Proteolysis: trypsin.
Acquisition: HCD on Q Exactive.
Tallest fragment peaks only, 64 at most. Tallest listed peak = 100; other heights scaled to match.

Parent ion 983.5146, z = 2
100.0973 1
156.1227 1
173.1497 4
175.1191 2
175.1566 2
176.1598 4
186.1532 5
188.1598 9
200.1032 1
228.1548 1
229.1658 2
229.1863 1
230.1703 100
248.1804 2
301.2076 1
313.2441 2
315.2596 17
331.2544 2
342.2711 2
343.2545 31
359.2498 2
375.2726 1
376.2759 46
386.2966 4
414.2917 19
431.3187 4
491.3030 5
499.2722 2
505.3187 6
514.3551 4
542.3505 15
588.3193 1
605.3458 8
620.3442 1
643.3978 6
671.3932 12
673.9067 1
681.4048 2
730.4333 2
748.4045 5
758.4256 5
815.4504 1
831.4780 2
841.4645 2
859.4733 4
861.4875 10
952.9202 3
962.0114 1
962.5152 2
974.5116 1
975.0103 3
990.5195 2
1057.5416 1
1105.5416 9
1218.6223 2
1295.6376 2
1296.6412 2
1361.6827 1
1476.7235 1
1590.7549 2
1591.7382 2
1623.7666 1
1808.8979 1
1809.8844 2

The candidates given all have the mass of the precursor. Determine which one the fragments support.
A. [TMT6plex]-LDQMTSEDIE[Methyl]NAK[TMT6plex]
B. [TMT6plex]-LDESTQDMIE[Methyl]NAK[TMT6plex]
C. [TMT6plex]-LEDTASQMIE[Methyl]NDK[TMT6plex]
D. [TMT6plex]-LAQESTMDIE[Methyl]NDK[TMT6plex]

D; [TMT6plex]-LAQESTMDIE[Methyl]NDK[TMT6plex]. Matched b and y ions by option: 4 for A, 4 for B, 12 for C and 18 for D.

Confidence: probable
Interpreted peaks:
230.1703 → whole tag
376.2759 → y1
343.2545 → b1
414.2917 → b2
315.2596 → a1
542.3505 → b3
671.3932 → b4
861.4875 → y5
1105.5416 → b8
605.3458 → y3
643.3978 → a4
758.4256 → b5
748.4045 → y4
491.3030 → y2
514.3551 → a3
859.4733 → b6
386.2966 → a2
975.0103 → prec-NH3 2+
831.4780 → a6
841.4645 → b6-H2O
1296.6412 → y9 isotope
359.2498 → y1-NH3
1218.6223 → b9
730.4333 → a5
1295.6376 → y9
1590.7549 → b12
990.5195 → b7
962.5152 → a7
200.1032 → int(AQ)
974.5116 → prec-H2O 2+
588.3193 → y3-NH3
1623.7666 → y12
1361.6827 → b10